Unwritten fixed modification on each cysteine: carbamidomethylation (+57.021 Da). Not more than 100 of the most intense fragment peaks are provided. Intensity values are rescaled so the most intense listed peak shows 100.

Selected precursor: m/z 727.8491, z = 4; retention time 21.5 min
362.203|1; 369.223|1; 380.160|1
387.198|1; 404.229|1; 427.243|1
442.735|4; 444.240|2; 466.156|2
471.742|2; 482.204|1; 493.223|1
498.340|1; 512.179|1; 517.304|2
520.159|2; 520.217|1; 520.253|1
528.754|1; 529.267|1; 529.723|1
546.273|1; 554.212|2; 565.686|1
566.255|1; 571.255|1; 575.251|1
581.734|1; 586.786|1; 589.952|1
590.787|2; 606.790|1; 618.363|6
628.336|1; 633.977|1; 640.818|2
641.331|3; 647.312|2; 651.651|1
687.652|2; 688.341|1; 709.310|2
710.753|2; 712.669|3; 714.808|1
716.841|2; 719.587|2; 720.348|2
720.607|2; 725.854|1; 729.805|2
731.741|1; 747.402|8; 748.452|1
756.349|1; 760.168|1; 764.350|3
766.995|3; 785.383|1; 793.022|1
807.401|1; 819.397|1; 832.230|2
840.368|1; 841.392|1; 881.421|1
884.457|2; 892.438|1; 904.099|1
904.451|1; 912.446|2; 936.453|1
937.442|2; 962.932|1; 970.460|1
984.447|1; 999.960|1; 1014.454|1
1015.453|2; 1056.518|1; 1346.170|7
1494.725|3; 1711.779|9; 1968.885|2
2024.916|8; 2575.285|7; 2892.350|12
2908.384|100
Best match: SMNNVGRPTRPEAANDAAN(deam)GHETLTGAR
Confidence in the match: tentative, 55%
Other possibilities: SMN(deam)NVGRPTRPEAANDAANGHETLTGAR [speculative, 20%]; SMNN(deam)VGRPTRPEAANDAANGHETLTGAR [speculative, 10%]; SMNNVGRPTRPEAAN(deam)DAANGHETLTGAR [speculative, 5%]
Positional isomers that this scan does not fully resolve.
Fragment assignments (first sequence): y4-NH3 at 387.20; y4 at 404.23; y8++ at 442.74; y5 at 517.30; y10-NH3++ at 520.25; y10++ at 528.75; y12-H2O++ at 590.79; y6 at 618.36; y7 at 747.40; b22+++ at 764.35; y8 at 884.46; b19++ at 984.45; y10 at 1056.52; b20 at 2024.92; parent at 2908.38

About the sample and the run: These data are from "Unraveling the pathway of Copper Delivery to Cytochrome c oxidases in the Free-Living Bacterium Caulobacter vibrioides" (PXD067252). Sampled organism(s): Caulobacter vibrioides NA1000. Experimental condition: strain: NA1000; material: whole cells. Cleavage enzyme: trypsin. Acquisition was done on timsTOF Pro.